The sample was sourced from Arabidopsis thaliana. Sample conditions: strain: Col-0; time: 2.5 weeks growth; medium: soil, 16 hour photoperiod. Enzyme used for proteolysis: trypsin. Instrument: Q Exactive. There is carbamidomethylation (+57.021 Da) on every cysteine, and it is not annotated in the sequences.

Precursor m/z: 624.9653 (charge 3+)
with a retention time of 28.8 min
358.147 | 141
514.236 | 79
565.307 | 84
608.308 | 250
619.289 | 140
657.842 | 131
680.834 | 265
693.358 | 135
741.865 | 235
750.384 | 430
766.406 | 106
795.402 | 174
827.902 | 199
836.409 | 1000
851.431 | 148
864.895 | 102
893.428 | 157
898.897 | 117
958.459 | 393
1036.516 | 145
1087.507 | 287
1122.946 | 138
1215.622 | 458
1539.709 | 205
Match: SNGDNAVKEYTERFDK
Posterior probability: 0.99
Close rivals: none close
PTMs: none | Error: +4.9 ppm | Intensity explained: 74% | Cleavages seen: 10 of 15 | Precursor neutral mass: 1871.874 Da | Residues whose order the peaks leave open: G3-D4, T11-E12, R13-K16
Peak assignments: 565.307 = y4, 795.402 = y6, 958.459 = y7, 1087.507 = y8, 1215.622 = y9, 608.308 = y9++, 657.842 = y10++, 693.358 = y11++, 750.384 = y12++, 836.409 = y14++, 893.428 = y15++, 741.865 = y12-NH3++, 827.902 = y14-NH3++, 619.289 = precursor-NH3+++